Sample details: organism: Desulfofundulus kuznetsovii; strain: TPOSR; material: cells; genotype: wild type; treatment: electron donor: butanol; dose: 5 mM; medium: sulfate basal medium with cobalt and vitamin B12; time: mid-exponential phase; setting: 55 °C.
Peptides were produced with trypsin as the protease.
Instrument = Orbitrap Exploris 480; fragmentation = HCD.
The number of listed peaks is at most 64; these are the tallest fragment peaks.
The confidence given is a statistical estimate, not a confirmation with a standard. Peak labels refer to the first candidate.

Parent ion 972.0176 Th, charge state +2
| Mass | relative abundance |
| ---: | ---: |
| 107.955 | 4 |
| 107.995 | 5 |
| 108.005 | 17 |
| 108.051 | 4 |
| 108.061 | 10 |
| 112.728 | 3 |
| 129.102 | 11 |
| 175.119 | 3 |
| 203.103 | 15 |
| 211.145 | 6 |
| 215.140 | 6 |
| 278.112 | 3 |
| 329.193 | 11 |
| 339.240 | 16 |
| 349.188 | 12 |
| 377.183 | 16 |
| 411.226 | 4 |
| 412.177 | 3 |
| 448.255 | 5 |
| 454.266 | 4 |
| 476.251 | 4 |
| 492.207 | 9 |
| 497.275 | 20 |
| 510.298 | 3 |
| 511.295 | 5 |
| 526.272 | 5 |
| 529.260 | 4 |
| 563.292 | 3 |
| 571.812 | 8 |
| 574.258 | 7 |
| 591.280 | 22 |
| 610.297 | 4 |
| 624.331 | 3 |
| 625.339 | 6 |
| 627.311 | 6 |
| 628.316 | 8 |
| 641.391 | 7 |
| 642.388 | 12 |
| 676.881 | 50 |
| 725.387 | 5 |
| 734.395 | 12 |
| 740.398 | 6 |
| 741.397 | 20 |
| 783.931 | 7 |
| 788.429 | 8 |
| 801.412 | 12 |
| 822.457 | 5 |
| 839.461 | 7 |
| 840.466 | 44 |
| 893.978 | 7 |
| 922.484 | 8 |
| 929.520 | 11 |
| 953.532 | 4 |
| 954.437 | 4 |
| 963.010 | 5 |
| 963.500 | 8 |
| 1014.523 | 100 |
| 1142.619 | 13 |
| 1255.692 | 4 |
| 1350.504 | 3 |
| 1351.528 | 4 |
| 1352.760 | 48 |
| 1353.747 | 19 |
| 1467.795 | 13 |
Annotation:
mz,ion
175.12,y1
788.43,y7
1014.52,y9
1142.62,y10
571.81,y10²⁺
1255.69,y11
1352.76,y12
676.88,y12²⁺
1467.80,y13
734.40,y13²⁺
783.93,y14²⁺
893.98,y16²⁺
922.48,y17²⁺
377.18,b4
476.25,b5
591.28,b6
801.41,b8
929.52,b9
725.39,y13-H2O²⁺
129.10,a2
349.19,a4
448.26,a5
963.01,precursor-H2O²⁺
963.50,precursor-NH3²⁺
211.15,PL internal
278.11,GGY internal
339.24,PLK internal
454.27,DPLK internal
Peptide: VGGYVDPLKPEGQVELSR (0.99)
Monoisotopic mass: 1942.0160 Da
Precursor mass error: +2.4 ppm
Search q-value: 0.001
Protein: Aldehyde ferredoxin oxidoreductase (GFC01_00320, A0A6N7IN37)
Order not fixed by the main ion series: G3-Y4, P10-E11, G12-S17